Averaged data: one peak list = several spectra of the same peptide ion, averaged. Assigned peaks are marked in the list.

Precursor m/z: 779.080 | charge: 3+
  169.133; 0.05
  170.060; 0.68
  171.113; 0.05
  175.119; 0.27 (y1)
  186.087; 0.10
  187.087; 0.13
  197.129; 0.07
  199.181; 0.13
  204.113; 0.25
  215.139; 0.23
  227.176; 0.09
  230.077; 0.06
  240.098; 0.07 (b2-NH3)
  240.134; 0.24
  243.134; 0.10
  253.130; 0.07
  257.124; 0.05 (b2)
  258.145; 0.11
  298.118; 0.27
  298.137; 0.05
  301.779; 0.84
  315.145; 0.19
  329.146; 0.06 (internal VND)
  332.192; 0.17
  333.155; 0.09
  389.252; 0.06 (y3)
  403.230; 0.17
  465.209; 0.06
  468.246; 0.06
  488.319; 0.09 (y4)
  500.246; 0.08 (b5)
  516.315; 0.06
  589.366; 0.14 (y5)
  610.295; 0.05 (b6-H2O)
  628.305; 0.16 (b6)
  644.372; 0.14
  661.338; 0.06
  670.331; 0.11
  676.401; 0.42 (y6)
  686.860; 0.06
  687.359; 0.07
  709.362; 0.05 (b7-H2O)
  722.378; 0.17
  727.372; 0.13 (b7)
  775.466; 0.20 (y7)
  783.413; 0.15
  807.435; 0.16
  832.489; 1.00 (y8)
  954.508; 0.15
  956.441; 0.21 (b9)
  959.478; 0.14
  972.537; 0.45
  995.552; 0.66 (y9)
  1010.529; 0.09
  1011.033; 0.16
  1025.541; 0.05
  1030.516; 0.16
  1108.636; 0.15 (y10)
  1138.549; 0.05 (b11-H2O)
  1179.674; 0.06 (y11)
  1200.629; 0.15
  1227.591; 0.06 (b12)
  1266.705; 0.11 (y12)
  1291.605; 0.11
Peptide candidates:
1. QQGSVQVNDLSALYGVSTVTIR, 0.99
Mods: none | Formula: C100H167N29O35 | Species: Escherichia coli | Order taken from the database: G3-V5, N8-D9, T20-I21

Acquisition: Organism(s): Escherichia coli. Fragmented by HCD.